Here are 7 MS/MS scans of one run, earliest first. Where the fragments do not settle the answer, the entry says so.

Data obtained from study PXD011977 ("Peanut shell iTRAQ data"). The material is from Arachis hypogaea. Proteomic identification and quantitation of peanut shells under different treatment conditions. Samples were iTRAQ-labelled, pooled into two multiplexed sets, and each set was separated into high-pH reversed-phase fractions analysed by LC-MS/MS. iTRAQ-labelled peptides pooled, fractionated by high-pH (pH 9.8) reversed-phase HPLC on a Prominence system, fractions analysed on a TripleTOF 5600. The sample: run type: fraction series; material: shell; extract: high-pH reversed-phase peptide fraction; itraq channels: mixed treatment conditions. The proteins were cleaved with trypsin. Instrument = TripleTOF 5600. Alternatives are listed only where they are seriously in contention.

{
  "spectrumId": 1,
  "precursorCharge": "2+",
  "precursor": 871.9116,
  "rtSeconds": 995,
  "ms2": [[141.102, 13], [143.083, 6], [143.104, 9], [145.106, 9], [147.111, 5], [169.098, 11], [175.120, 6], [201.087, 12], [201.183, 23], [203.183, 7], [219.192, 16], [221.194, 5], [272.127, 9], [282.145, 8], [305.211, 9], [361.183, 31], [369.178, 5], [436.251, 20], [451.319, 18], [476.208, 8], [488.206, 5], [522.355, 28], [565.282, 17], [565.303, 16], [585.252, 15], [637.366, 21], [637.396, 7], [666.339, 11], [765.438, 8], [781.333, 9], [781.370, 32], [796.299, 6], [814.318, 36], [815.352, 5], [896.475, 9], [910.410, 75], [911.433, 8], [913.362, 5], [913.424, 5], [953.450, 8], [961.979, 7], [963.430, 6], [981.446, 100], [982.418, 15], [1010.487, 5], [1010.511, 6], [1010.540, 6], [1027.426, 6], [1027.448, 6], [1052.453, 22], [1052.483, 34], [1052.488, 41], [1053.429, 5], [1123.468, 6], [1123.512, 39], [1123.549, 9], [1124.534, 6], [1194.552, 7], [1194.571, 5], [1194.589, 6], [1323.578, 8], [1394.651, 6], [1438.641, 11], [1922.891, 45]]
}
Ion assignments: none
Peptide call: unknown

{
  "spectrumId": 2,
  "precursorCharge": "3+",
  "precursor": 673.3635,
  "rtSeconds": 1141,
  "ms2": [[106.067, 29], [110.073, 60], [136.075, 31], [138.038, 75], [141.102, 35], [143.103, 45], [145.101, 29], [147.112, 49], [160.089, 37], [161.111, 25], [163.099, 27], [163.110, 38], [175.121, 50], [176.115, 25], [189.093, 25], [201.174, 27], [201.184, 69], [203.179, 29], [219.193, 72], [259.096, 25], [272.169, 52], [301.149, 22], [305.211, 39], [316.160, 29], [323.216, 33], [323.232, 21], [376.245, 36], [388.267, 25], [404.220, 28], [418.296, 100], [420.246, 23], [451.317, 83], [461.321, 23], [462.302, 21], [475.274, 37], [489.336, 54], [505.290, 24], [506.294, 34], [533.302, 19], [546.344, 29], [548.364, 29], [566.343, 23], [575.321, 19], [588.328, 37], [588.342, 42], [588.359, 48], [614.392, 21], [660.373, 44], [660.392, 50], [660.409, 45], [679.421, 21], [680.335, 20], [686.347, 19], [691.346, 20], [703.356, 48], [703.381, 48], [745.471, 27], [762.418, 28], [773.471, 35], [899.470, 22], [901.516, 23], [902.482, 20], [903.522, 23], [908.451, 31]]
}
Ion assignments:
175.121  y1 +R
404.220  y4 +AAS
588.342  y6 +LA
703.381  y7 +N(+0.98)
418.296  b1 +(+304.21)-L
489.336  b2 +A
546.344  b3 +G
660.392  b4 +N
773.471  b5 +I
316.160  y3-NH3
686.347  y7-NH3
899.470  y9-NH3
301.149  internal-SNV
305.211  intact tag
Peptide call: (+304.21)-LAGNIQGGSNVN(+0.98)LAAASR (0.65)

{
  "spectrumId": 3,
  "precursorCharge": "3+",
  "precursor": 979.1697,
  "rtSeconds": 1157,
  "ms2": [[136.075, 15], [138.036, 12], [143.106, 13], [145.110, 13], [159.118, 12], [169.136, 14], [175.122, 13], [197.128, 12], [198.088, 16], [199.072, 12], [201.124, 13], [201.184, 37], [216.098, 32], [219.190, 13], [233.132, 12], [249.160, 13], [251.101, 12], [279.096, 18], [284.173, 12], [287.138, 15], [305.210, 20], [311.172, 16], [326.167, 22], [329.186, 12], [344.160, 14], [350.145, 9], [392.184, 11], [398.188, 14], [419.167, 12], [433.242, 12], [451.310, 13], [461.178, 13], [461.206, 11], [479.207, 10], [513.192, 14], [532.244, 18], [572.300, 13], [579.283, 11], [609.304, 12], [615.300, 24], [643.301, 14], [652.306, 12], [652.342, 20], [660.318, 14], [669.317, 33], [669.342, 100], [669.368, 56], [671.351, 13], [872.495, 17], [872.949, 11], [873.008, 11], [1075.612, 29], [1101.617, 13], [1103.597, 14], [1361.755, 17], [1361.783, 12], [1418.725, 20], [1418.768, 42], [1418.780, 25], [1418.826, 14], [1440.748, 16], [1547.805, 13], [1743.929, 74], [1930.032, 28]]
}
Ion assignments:
175.122  y1 +R
572.300  y4 +PHY
669.342  y5 +P
1361.755  y8 +PYK(+304.21)
1418.780  y9 +G
1547.805  y10 +E
1743.929  y12 +PV
1930.032  y14 +SV
1103.597  y16²⁺ +YI
201.124  b2 +LS
329.186  b3 +Q
615.300  b6 +SQA
311.172  b3-H2O
326.167  internal-PVE
643.301  internal-PVEGPY
136.075  Imm-Y
305.210  intact tag
Peptide call: LSQSQADYISVPVEGPYK(+304.21)PPHYR (0.99)
Calculated monoisotopic mass: 2934.5183 Da
Precursor mass error: -10.5 ppm
Matched intensity: 36%
Source protein: Adenosylhomocysteinase (Ahy_B03g061767, A0A444ZRU7)
Species: Arachis hypogaea

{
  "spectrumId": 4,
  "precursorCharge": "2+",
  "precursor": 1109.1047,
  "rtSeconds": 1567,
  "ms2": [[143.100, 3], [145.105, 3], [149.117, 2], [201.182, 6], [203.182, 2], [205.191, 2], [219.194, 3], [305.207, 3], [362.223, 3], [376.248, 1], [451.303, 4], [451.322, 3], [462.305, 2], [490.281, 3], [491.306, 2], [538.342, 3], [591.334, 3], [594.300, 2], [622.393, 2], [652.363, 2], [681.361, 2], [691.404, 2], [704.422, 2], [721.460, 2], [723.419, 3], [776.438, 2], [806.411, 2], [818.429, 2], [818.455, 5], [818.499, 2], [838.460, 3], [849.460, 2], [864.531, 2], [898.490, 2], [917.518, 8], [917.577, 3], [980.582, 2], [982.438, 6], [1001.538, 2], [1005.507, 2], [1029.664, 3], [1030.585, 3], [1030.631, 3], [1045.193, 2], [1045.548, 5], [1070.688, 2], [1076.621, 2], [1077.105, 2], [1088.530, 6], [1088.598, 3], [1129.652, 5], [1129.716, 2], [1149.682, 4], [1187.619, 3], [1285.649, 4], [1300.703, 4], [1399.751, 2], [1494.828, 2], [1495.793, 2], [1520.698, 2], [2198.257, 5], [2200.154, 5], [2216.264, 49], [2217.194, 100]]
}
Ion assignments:
451.322  y1 +K(+304.21)
538.342  y2 +S
723.419  y4 +AN
838.460  y5 +D
1001.538  y6 +Y
1187.619  y8 +VS
1300.703  y9 +L
1399.751  y10 +V
591.334  b3 +(+304.21)-GQT
704.422  b4 +L
818.455  b5 +N
917.518  b6 +V
1030.631  b7 +L
1494.828  b11
1495.793  y11-H2O
462.305  a2
Peptide call: (+304.21)-GQTLNVLVSYDANSK(+304.21) (0.99)
Calculated monoisotopic mass: 2216.2262 Da
Precursor mass error: -14.1 ppm
Matched intensity: 16%
Specificity: one end was not made by the enzyme

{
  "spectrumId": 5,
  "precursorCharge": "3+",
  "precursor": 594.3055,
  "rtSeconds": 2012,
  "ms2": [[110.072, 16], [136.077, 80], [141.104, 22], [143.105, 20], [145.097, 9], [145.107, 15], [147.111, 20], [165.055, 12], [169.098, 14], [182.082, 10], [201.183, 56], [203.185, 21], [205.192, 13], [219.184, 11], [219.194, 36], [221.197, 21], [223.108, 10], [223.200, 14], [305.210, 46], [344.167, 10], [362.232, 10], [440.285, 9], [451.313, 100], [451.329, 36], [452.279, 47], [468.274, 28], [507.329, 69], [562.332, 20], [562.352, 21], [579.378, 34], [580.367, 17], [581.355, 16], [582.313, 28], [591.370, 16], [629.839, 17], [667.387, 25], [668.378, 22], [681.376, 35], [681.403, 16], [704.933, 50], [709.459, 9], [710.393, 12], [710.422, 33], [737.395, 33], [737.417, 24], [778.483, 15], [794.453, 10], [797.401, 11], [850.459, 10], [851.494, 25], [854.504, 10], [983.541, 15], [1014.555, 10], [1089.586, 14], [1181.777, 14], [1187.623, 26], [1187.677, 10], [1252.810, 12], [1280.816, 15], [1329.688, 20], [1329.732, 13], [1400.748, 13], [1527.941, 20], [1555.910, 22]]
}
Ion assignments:
182.082  y1 +Y
854.504  b5
983.541  b6 +E
1187.623  b8 +FG
629.839  b9²⁺ +A
1329.732  b10 +A
1400.748  b11 +A
110.072  Imm-H
136.077  Imm-Y
Peptide call: (+304.21)-LEHLGEFGAAAAGAY (0.60)

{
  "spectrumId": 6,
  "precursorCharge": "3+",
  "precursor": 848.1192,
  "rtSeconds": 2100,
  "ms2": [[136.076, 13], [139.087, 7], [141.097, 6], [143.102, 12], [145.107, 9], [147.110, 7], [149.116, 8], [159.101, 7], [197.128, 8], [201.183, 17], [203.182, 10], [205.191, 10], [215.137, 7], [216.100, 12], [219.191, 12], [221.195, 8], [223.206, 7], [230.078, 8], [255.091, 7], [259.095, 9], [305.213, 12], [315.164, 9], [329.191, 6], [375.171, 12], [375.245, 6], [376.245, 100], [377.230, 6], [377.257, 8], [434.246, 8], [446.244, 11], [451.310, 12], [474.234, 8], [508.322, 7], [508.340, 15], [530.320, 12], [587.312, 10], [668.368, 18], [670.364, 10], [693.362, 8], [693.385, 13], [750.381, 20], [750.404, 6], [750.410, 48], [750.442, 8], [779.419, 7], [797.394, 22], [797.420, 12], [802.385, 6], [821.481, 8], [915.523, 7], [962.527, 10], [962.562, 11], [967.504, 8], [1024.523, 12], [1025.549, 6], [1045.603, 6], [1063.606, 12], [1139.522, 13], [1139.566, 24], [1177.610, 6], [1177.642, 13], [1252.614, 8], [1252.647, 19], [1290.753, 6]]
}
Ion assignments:
451.310  y1 +K(+304.21)
508.340  y2 +G
668.368  y3 +C(+57.02)
797.420  y4 +E
967.504  y6 +GI
1024.523  y7 +G
1139.566  y8 +N(+0.98)
1252.647  y9 +I
376.245  b1 +(+304.21)-A
530.320  b3 +PG
693.385  b4 +Y
750.410  b5 +G
962.562  b7 +VI
1063.606  b8 +T
1177.642  b9 +N
1290.753  b10 +I
1045.603  b8-H2O
197.128  internal-IT-H2O
215.137  internal-IT
230.078  internal-N(+0.98)GG
474.234  internal-PGYGV
136.076  Imm-Y
305.213  intact tag
Peptide call: (+304.21)-APGYGVITNIIN(+0.98)GGIEC(+57.02)GK(+304.21) (0.90)
Calculated monoisotopic mass: 2541.3722 Da
Precursor mass error: -14.3 ppm
Matched intensity: 51%
Source protein: Chitinase (Class II) (chi2;2, Q42515)
Species: Arachis hypogaea

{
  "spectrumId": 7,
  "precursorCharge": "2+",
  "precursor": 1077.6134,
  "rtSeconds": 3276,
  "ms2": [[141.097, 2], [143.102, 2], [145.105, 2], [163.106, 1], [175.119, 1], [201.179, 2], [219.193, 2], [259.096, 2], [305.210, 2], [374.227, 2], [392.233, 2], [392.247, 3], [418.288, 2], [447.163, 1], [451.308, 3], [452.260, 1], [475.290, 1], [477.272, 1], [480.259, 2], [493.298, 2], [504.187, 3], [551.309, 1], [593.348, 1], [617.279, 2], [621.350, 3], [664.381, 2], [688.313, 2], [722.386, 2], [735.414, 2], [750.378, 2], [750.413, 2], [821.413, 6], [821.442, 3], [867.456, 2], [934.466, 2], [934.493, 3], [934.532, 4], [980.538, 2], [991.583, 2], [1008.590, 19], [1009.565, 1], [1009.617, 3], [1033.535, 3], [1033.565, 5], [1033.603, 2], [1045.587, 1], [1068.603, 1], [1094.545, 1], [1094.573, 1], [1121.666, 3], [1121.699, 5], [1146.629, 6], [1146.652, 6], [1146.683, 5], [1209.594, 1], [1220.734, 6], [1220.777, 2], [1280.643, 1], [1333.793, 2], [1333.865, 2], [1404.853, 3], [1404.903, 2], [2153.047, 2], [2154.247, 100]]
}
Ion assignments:
175.119  y1 +R
1008.590  y9
1121.699  y10 +L
1220.734  y11 +V
1404.853  y13 +AI
392.247  b1 +(+304.21)-S
493.298  b2 +T
621.350  b3 +Q
821.442  b5 +EA
934.532  b6 +I
1033.565  b7 +V
1146.652  b8 +L
991.583  y9-NH3
475.290  b2-H2O
593.348  a3
2154.247  p
480.259  internal-PPWV
664.381  internal-PPWVAL
305.210  intact tag
Peptide call: (+304.21)-STQEAIVLPPWVALAVR (0.99)
Calculated monoisotopic mass: 2153.2515 Da
Precursor mass error: -18.2 ppm
Matched intensity: 64%